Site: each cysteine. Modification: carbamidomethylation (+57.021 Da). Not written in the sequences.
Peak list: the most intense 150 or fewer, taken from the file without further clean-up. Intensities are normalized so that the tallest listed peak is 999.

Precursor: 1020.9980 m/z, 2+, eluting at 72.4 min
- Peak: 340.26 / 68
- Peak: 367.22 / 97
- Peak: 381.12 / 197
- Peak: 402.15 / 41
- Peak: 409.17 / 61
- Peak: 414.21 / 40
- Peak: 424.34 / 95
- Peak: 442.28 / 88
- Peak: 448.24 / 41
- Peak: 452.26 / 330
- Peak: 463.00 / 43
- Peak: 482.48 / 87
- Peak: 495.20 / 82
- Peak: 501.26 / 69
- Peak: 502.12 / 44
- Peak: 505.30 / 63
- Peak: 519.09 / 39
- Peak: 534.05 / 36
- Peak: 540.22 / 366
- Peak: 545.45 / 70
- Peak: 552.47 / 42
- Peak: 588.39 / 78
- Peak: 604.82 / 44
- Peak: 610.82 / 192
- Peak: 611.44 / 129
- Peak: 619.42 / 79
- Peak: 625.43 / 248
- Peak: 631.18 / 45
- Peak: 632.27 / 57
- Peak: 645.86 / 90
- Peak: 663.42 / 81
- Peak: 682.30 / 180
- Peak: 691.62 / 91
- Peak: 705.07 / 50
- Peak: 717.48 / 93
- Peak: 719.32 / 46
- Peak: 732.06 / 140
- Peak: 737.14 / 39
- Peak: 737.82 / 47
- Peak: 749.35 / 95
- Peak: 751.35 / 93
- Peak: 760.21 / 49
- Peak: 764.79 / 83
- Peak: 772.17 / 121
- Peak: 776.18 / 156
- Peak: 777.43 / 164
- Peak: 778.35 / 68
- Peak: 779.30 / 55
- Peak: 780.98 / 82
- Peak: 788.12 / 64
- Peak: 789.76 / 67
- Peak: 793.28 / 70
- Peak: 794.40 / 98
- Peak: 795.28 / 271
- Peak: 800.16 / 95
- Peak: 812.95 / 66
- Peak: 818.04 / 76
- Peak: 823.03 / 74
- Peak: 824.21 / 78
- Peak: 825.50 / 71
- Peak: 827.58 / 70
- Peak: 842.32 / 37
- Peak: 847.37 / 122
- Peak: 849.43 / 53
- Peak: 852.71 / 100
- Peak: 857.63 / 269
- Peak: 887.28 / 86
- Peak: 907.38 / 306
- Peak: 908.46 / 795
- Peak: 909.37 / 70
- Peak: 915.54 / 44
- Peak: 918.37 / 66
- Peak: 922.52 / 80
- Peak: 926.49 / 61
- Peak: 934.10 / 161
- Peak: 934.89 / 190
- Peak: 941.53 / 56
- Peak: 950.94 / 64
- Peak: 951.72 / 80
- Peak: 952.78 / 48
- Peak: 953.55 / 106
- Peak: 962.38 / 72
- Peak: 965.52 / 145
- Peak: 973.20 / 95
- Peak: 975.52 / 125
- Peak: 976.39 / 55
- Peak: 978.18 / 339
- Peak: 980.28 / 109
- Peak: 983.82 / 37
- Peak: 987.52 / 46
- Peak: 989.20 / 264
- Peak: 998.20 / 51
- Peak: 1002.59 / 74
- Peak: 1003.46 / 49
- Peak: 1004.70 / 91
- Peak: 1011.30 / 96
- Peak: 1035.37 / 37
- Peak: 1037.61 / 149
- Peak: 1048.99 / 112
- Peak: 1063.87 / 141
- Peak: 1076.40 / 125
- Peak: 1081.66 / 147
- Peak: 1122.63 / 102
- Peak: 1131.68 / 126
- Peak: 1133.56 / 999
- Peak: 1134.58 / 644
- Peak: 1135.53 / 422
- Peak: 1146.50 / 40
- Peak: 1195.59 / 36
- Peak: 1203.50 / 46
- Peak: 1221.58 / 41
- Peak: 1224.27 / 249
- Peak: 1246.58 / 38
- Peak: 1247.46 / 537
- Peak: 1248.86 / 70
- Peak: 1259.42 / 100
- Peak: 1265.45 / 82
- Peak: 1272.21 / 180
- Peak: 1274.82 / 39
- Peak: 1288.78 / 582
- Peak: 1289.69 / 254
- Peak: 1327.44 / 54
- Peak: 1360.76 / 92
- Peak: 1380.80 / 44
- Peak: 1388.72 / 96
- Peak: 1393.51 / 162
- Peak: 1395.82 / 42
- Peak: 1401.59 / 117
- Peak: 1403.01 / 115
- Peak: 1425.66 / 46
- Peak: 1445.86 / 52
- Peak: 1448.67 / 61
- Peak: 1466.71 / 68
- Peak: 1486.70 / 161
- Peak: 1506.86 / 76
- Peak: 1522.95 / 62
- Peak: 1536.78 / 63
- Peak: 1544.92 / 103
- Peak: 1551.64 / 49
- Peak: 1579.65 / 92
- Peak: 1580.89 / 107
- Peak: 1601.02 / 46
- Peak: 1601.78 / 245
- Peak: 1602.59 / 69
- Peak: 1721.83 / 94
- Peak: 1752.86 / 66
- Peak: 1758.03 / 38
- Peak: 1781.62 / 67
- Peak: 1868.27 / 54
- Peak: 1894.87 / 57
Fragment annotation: 1037.61 y9, 1247.46 y11 +LP, 794.40 b6, 907.38 b7 +L, 1466.71 b12, 1579.65 b13 +I, 1894.87 b16 +SNN, 501.26 b4-H2O, 776.18 b6-H2O, 777.43 b6-NH3, 987.52 b8-NH3, 1448.67 b12-H2O, 778.35 b6-NH3 iso1
Putative peptide: IEFEQFLPMMQ(+0.98)AISNNK - very low, 35%

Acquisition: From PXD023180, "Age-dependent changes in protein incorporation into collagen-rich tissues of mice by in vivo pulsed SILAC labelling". The sample was obtained from Mus musculus. Recorded for this sample: treatment: pulsed SILAC heavy lysine diet. Protease for the digest: trypsin. Dissociation method: CID. The fragment scans are low resolution (about ±0.5 m/z).